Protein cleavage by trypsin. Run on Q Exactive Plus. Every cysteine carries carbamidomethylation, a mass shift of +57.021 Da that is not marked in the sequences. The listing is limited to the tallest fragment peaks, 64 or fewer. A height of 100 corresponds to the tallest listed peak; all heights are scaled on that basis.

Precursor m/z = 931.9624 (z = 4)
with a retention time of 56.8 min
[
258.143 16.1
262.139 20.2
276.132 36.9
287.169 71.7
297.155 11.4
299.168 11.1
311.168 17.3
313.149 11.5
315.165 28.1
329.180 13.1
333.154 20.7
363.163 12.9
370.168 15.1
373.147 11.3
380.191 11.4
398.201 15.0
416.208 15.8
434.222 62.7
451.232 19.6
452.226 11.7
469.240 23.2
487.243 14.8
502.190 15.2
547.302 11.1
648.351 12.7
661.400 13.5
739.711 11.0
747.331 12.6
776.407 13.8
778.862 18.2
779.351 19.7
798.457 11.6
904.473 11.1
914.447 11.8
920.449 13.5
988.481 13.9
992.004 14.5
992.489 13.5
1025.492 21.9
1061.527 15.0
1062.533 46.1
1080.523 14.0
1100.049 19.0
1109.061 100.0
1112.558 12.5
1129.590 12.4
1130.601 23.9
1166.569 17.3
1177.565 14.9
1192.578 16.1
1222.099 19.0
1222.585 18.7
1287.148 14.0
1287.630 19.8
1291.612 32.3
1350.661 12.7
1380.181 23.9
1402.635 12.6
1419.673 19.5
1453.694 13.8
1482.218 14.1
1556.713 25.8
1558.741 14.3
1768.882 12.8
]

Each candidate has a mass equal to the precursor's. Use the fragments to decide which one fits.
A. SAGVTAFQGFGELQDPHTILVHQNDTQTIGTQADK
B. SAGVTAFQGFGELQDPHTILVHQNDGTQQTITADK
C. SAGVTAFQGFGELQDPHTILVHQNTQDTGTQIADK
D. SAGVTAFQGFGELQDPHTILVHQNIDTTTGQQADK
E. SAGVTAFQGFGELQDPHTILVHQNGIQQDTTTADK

Select B (SAGVTAFQGFGELQDPHTILVHQNDGTQQTITADK).

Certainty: firm
Ions assigned: y2+ = 262.139, y4+ = 434.222, y5+ = 547.302, y6+ = 648.351, y7+ = 776.407, y8+ = 904.473, y10+ = 1062.533, y11+ = 1177.565, y12+ = 1291.612, y13+ = 1419.673, y14+ = 1556.713, y14++ = 778.862, y16+ = 1768.882, y18++ = 992.004, y20++ = 1109.061, y20+++ = 739.711, y21++ = 1166.569, y23++ = 1287.148, y25++ = 1380.181, y25+++ = 920.449, y26++ = 1453.694, y27++ = 1482.218, y27+++ = 988.481, b4+ = 315.165, b5+ = 416.208, b6+ = 487.243, y7-NH3++ = 380.191, y13-NH3+ = 1402.635, y20-H2O++ = 1100.049, y22-NH3++ = 1222.099, b4-H2O+ = 297.155, b5-H2O+ = 398.201, b6-H2O+ = 469.240, a4+ = 287.169, internal-GVT = 258.143, internal-FQ = 276.132, internal-AGVT = 329.180, internal-FQG = 333.154, internal-PHTILV = 661.400